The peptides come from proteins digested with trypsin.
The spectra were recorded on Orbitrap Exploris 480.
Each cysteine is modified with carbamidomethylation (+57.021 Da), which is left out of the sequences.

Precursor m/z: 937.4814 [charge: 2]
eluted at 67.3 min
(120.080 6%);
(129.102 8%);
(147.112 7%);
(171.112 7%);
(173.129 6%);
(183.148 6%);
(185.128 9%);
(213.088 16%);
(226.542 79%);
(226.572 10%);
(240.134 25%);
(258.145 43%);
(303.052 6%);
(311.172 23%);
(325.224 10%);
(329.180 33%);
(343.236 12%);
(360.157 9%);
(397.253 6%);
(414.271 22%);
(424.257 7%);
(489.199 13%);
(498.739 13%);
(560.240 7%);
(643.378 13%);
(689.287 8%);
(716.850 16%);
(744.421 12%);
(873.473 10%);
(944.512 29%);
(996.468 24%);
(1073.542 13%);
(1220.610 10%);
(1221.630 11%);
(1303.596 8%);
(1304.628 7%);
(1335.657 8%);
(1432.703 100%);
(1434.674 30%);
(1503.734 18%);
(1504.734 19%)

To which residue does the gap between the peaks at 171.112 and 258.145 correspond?
Delta = 87.033; match: serine (S) (residue mass 87.032).

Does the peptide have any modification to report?
No, nothing to report.

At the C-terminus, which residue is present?
Residue: lysine (K).

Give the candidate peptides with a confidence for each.
- LGSIAPDFEAETTQGPIK (99%)

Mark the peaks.
F immonium: 120.08
y1-18: 129.10
y1: 147.11
b2: 171.11
internal-IA: 185.13
internal-PD: 213.09
b3-18: 240.13
b3: 258.15
internal-GSIA: 329.18
internal-PDF: 360.16
y4: 414.27
b5-18: 424.26
internal-PDFE: 489.20
y6: 643.38
y13^2+: 716.85
y7: 744.42
y8: 873.47
y9: 944.51
y10: 1073.54
y11: 1220.61
y12: 1335.66
y13: 1432.70
y14: 1503.73
y14 M+1: 1504.73

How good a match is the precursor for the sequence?
Calculated m/z 937.4807 implies an error of +0.7 ppm.

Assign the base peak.
Ion: y13. m/z: 1432.703. Corresponds to the last 13 residues (PDFEAETTQGPIK), charge 1+.